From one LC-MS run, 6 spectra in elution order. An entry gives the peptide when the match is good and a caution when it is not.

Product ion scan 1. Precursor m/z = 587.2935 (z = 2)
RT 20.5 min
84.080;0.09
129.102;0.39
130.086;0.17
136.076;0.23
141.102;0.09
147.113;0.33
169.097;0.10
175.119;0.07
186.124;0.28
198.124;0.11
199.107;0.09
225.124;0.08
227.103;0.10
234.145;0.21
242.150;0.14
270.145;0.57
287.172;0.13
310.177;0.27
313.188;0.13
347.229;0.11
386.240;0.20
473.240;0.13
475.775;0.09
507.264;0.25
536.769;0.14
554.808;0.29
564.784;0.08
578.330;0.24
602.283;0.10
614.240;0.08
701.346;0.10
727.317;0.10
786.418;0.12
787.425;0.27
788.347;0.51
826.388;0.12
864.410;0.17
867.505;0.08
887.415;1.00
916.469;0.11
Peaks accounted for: 147.113 (y1) | 310.177 (y2) | 473.240 (y3) | 602.283 (y4) | 788.347 (y6) | 887.415 (y7) | 536.769 (y8^2) | 287.172 (b2) | 386.240 (b3) | 701.346 (b6) | 864.410 (b7) | 129.102 (y1-18) | 130.086 (y1-17) | 270.145 (b2-17) | 84.080 (K-17 immonium) | 136.076 (Y immonium)
Candidates:
* TK(+57.02)VGEEYYK (0.75)

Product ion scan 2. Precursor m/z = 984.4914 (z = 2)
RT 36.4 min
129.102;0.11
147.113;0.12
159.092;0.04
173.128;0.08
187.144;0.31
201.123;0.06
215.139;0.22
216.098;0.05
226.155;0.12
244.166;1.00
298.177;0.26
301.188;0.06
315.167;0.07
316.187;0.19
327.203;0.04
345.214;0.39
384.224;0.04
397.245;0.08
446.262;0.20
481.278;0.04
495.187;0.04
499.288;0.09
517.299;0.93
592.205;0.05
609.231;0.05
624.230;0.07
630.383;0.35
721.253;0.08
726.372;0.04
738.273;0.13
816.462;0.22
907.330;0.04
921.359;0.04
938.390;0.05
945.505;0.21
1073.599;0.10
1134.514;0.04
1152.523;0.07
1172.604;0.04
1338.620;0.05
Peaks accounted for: 147.113 (y1) | 244.166 (y2) | 345.214 (y3) | 446.262 (y4) | 517.299 (y5) | 630.383 (y6) | 816.462 (y7) | 945.505 (y8) | 1073.599 (y9) | 215.139 (b2) | 316.187 (b3) | 1152.523 (b10) | 129.102 (y1-18) | 226.155 (y2-18) | 327.203 (y3-18) | 499.288 (y5-18) | 298.177 (b3-18) | 397.245 (b4-18) | 726.372 (b7-18) | 1134.514 (b10-18) | 187.144 (a2) | 173.128 (internal-TV-28) | 201.123 (internal-TV) | 216.098 (internal-NT) | 315.167 (internal-TVN) | 495.187 (internal-TNC(+47.98)K) | 159.092 (W immonium)
Candidates:
* TITVNTNC(+47.98)KEWIATTPK (0.90)

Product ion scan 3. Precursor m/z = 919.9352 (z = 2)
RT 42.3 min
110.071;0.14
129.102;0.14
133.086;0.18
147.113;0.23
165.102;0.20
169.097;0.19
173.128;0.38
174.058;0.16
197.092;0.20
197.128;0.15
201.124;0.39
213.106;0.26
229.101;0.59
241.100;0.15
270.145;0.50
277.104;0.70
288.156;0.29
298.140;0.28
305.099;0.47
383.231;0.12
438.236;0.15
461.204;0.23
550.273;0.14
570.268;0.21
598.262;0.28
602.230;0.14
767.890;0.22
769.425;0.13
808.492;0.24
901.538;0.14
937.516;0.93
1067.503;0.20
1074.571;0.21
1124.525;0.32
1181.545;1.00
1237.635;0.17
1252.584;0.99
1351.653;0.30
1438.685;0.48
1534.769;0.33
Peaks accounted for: 147.113 (y1) | 769.425 (y6) | 937.516 (y8) | 1074.571 (y9) | 1237.635 (y10) | 1534.769 (y13) | 767.890 (y13^2) | 174.058 (b1) | 305.099 (b2) | 602.230 (b5) | 129.102 (y1-18) | 241.100 (b2-64) | 277.104 (a2) | 298.140 (internal-PAE) | 461.204 (internal-PAEY) | 598.262 (internal-PAEYH) | 110.071 (H immonium)
Candidates:
* (+26.02)-M(+15.99)MPAEYHPAFFQTVK (0.70)
* (+26.02)-MM(+15.99)PAEYHPAFFQTVK (0.20)

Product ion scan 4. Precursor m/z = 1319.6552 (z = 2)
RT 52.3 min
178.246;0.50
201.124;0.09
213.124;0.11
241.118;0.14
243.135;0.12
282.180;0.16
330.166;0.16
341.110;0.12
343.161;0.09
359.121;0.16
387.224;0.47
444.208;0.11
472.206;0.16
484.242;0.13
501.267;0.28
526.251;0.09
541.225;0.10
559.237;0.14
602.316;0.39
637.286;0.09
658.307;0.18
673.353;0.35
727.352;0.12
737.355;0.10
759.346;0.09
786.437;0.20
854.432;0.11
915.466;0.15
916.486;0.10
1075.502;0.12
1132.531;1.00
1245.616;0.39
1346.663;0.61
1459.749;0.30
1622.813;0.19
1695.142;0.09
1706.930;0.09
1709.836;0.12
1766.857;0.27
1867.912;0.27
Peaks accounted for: 387.224 (y3) | 501.267 (y4) | 602.316 (y5) | 673.353 (y6) | 786.437 (y7) | 1075.502 (y9) | 1132.531 (y10) | 1245.616 (y11) | 1346.663 (y12) | 1459.749 (y13) | 1622.813 (y14) | 1709.836 (y15) | 1766.857 (y16) | 1867.912 (y17) | 658.307 (b6) | 484.242 (y4-17) | 282.180 (b3-18) | 526.251 (b5-17) | 854.432 (b8-18) | 201.124 (internal-SL) | 213.124 (internal-PE(+14.02)-28) | 241.118 (internal-PE(+14.02)) | 243.135 (internal-LE) | 330.166 (internal-SLE) | 341.110 (internal-END-18) | 343.161 (internal-NDL) | 359.121 (internal-END) | 444.208 (internal-SLEN) | 472.206 (internal-LEND)
Candidates:
* VSLENDLTGSYITIGC(+57.02)ELATNPE(+14.02)K (0.90)

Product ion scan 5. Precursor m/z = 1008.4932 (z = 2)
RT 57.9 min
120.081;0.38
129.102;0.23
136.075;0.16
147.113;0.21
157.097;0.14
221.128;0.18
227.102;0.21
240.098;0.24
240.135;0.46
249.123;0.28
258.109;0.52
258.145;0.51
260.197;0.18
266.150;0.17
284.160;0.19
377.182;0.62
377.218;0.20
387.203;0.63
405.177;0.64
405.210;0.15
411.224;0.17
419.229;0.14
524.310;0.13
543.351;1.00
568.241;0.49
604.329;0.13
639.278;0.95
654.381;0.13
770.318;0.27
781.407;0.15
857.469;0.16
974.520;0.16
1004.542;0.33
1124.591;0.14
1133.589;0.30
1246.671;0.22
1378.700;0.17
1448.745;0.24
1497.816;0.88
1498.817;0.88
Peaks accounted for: 147.113 (y1) | 260.197 (y2) | 543.351 (y5) | 857.469 (y8) | 1004.542 (y9) | 1133.589 (y10) | 1246.671 (y11) | 1448.745 (y13) | 258.109 (b3) | 405.177 (b4) | 568.241 (b5) | 639.278 (b6) | 770.318 (b7) | 129.102 (y1-18) | 654.381 (y6-18) | 240.098 (b3-18) | 377.182 (a4) | 227.102 (internal-EP) | 266.150 (internal-PSV-18) | 284.160 (internal-PSV) | 120.081 (F immonium) | 136.075 (Y immonium)
Candidates:
* (+26.02)-SSGFYAMLEFNAEPSVIK (0.90)

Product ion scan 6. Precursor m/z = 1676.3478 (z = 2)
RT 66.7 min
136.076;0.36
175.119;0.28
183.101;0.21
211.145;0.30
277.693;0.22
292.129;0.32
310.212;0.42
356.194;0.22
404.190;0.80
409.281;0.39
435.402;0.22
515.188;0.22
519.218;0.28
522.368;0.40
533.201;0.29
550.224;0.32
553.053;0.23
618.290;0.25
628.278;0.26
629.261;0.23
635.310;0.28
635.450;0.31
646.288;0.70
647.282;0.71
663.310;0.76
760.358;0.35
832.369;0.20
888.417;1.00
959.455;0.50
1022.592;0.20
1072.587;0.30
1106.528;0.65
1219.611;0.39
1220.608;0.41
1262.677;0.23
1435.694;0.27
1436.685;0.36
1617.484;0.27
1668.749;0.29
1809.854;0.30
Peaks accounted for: 175.119 (y1) | 404.190 (y3) | 519.218 (y4) | 647.282 (y5) | 888.417 (y8) | 959.455 (y9) | 1106.528 (y10) | 1219.611 (y11) | 1435.694 (y13) | 550.224 (b5) | 663.310 (b6) | 760.358 (b7) | 629.261 (y5-18) | 533.201 (b5-17) | 646.288 (b6-17) | 211.145 (internal-IP) | 292.129 (internal-YQ) | 310.212 (internal-PLV) | 356.194 (internal-QNI) | 409.281 (internal-PLVV) | 522.368 (internal-PLVVL) | 635.450 (internal-PLVVLI) | 136.076 (Y immonium) | 1220.608 (y11+i)
Candidates:
* GSYQNIPLVVLINEGSASASEIFAGAIQDNDR via the M+3 peak (0.90)

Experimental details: The sample was taken from Prevotella intermedia ATCC 25611 = DSM 20706. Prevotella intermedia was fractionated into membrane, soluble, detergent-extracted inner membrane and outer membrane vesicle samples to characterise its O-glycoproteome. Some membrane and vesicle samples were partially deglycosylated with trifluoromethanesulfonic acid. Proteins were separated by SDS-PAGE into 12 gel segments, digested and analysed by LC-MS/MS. Sample details: strain: ATCC 25611. The digesting enzyme was trypsin. Instrument for these spectra: Orbitrap Fusion Lumos.